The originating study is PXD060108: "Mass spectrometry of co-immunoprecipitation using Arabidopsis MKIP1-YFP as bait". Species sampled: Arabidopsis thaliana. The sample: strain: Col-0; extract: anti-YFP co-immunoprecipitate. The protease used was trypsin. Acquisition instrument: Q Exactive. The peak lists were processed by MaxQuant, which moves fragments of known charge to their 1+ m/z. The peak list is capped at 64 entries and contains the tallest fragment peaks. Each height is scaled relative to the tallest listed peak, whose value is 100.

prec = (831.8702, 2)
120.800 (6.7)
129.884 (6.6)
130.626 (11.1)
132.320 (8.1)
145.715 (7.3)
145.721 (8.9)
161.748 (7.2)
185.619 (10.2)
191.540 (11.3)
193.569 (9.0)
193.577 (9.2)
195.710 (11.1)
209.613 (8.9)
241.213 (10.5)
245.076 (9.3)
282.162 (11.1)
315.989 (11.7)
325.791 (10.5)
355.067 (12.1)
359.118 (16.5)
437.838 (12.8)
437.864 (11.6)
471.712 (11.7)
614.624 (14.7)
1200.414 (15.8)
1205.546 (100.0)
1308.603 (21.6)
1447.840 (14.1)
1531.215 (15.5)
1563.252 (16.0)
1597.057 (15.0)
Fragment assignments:
ion	m/z
y11	1205.546
b3	359.118
b2	245.076
Ranking:
1) DENVSAEDLDAELDK - 0.60
2) anything else - 0.40